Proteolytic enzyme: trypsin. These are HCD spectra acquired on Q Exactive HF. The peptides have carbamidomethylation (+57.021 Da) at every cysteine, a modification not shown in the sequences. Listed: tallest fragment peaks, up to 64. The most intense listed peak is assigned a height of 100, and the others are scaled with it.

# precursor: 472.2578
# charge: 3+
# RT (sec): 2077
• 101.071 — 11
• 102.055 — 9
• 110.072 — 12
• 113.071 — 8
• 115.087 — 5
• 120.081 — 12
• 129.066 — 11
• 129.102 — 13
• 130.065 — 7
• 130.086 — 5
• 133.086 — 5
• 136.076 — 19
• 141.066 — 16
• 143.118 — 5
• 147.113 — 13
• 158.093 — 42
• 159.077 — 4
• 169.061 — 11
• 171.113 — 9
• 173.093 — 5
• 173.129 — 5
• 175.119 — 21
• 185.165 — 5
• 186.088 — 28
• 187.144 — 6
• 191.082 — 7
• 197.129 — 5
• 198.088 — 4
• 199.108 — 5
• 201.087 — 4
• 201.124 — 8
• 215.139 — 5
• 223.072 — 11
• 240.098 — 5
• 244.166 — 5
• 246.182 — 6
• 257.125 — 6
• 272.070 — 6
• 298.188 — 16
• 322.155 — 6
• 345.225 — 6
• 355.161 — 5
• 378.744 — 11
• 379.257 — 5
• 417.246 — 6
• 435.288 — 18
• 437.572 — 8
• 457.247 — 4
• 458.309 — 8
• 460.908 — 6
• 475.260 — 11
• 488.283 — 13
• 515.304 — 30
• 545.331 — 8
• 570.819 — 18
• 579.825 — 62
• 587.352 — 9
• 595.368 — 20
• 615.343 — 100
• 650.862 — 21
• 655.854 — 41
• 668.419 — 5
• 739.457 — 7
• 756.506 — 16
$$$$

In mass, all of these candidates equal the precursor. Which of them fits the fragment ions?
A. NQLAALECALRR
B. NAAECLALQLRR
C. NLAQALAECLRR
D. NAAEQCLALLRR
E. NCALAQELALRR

B, which is NAAECLALQLRR.

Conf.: 99%
Annotation: {"101.071": "imm(Q)", "102.055": "imm(E)", "158.093": "a2", "169.061": "b2-NH3", "173.093": "AE-CO internal", "175.119": "y1", "186.088": "b2", "201.087": "AE internal", "240.098": "b3-NH3", "257.125": "b3", "378.744": "y6²⁺", "435.288": "y7²⁺", "515.304": "y8²⁺", "570.819": "y9-H2O²⁺", "579.825": "y9²⁺", "615.343": "y10²⁺", "650.862": "y11²⁺", "668.419": "y5-NH3", "739.457": "y6-NH3"}
Probably mixed in: M(ox)ILTPEQVAAAQK [z=3] - y1 147.113, y4 417.246, b4 475.260, y5 488.283, y6 587.352